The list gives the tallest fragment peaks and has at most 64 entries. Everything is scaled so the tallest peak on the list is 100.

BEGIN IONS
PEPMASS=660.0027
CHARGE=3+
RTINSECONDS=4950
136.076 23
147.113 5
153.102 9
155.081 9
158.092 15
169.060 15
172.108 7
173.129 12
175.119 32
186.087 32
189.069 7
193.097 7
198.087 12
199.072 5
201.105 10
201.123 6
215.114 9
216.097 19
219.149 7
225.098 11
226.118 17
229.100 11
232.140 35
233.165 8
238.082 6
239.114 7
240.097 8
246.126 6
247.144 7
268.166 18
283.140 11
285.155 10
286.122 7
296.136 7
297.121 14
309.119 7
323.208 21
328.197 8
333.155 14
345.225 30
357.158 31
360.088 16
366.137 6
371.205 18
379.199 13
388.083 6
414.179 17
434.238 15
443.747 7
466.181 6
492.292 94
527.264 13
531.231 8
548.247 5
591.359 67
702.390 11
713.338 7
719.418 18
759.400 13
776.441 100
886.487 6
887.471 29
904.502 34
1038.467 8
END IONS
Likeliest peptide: LGPMQFGQSQQGQVFLGR, near certain
PTMs: none | Formula: C87H136N26O25S | Explained intensity: 68% | Bond coverage: 10 of 17 | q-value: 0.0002 | Source protein: ATP-dependent zinc metalloprotease FtsH (ftsH, A0A0B6AK30) | Observed mass: 1976.986 Da
Peaks accounted for: 175.12 is y1, 232.14 is y2, 345.23 is y3, 492.29 is y4, 591.36 is y5, 719.42 is y6, 776.44 is y7, 904.50 is y8, 268.17 is b3, 527.26 is b5, 158.09 is y1-NH3, 215.11 is y2-NH3, 328.20 is y3-NH3, 702.39 is y6-NH3, 887.47 is y8-NH3, 153.10 is b2-H2O, 713.34 is b7-H2O, 155.08 is GP internal, 186.09 is GQ internal, 198.09 is QS-H2O internal, 201.11 is PM-CO internal, 216.10 is QS internal, 219.15 is VF-CO internal, 229.10 is PM internal, 247.14 is VF internal, 285.16 is GQV internal, 286.12 is GPM internal, 333.16 is QFG internal, 357.16 is PMQ internal, 414.18 is GPMQ internal

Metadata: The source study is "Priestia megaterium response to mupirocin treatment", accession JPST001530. Species of origin: Priestia megaterium NBRC 15308 = ATCC 14581. Sample details: strain: NBRC 15308 (ATCC 14581). Protease used: trypsin. Acquisition was done on Q Exactive.